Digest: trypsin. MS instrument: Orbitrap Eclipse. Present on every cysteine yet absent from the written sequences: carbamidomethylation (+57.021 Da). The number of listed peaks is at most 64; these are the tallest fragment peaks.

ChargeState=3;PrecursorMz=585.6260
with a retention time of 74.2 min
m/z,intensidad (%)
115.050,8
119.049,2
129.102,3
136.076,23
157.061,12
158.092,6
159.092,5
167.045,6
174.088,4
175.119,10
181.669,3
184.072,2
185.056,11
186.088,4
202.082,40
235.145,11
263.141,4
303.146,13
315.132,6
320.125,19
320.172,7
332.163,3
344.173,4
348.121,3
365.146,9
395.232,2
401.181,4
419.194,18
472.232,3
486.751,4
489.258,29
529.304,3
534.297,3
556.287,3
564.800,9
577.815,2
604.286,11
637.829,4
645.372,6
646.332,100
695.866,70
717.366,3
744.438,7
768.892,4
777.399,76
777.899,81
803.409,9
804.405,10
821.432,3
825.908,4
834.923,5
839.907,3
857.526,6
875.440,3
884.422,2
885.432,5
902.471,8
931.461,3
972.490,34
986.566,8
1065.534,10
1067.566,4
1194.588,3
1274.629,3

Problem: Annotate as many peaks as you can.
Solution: {"imm Y": 136.08, "y1-NH3": 158.09, "imm W": 159.09, "a2": 174.09, "y1": 175.12, "b2-H2O": 184.07, "b2-NH3": 185.06, "b2": 202.08, "int YV-CO": 235.15, "int YV": 263.14, "int YR": 320.17, "y2-NH3": 344.17, "b3-NH3": 348.12, "b3": 365.15, "y3-NH3": 472.23, "y8²⁺": 486.75, "y3": 489.26, "y9-NH3²⁺": 556.29, "y9²⁺": 564.80, "y4": 604.29, "y10²⁺": 646.33, "y11²⁺": 695.87, "y5": 717.37, "y12-NH3²⁺": 768.89, "y12²⁺": 777.40, "y12²⁺ M+1": 777.90, "y6": 804.41, "y13-NH3²⁺": 825.91, "y7": 875.44, "y8": 972.49, "y10-NH3": 1274.63}

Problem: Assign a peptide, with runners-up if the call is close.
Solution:
* SNYVYRPASLDQWR | 0.99
Likely interfering peptide: NAELVHIFTK [z=2] - b2 186.09, b3 315.13, y3 395.23, y5 645.37, y6 744.44, y7 857.53, y8 986.57